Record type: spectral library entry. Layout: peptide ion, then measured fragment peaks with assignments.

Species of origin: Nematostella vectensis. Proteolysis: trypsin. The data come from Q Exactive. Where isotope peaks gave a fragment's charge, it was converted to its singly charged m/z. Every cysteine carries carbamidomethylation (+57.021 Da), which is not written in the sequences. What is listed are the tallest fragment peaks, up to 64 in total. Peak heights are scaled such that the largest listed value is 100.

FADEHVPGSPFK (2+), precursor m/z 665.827
1331.655;66 1313.654;7 1285.576;11
1183.575;10 [y11] 1018.517;5 983.487;9
940.403;3 890.452;7 868.462;11 [y8]
731.410;27 [y7] 699.309;46 [b6] 671.310;20 [a6]
656.818;8 [parent-H2O++] 638.257;8 632.340;100 [y6]
621.234;3 620.256;6 614.327;6 [y6-H2O]
600.242;24 [b5] 572.246;12 [a5] 568.235;3
556.770;7 [y10++] 508.148;3 503.189;8
492.249;3 475.196;4 457.184;3
434.737;4 [y8++] 429.234;7 411.225;3
391.234;22 [y3] 390.105;6 382.134;3 [DEH internal]
366.178;6 [EHV internal] 343.159;3 334.138;8 [b3]
324.100;9 316.149;9 313.187;7
298.138;9 297.155;3 294.181;6 [y2]
267.108;8 [EH internal] 245.130;11 [PF internal] 244.166;19
237.134;7 [HV internal] 235.108;10 228.135;11
219.113;11 [b2] 217.135;6 [PF-CO internal] 201.122;7
191.118;11 [a2] 187.071;4 [AD internal] 181.096;4
175.119;7 173.128;7 157.133;8
147.113;26 [y1] 136.076;17 130.087;12 [y1-NH3]
129.102;29 [y1-H2O] 120.081;27 [imm F] 110.072;18 [imm H]
101.071;11
Reliability: 0.99

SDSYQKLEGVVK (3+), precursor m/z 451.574
1311.633;12 1265.676;15 [y11] 1150.649;41 [y10]
883.534;20 [y8-NH3] 772.494;16 [y7] 703.355;24
689.419;38 658.389;20 655.301;11
644.400;18 [y6] 590.351;10 588.329;32
569.398;8 532.307;18 [y9++] 531.309;13 [y5]
521.754;7 506.226;8 466.238;14
454.731;4 441.773;13 [y8-H2O++] 433.254;18
430.772;22 402.270;16 [y4] 371.240;34
345.224;4 332.208;7 292.131;4
261.159;6 251.101;8 246.181;18 [y2]
240.134;11 237.134;23 233.165;23
229.118;7 223.108;24 215.139;8
213.160;20 209.140;20 203.066;40 [b2]
201.123;26 187.144;12 187.108;12
186.124;8 185.165;39 185.129;7
175.119;31 175.071;34 [a2] 169.134;11
158.055;7 157.134;39 157.061;47
147.113;65 [y1] 136.076;46 [imm Y] 131.081;11
130.086;41 [y1-NH3] 129.102;100 [y1-H2O] 129.066;8
120.081;64 115.051;21 113.071;9
110.071;38 104.053;9 102.055;11 [imm E]
101.071;22 [imm Q]
Reliability: 0.99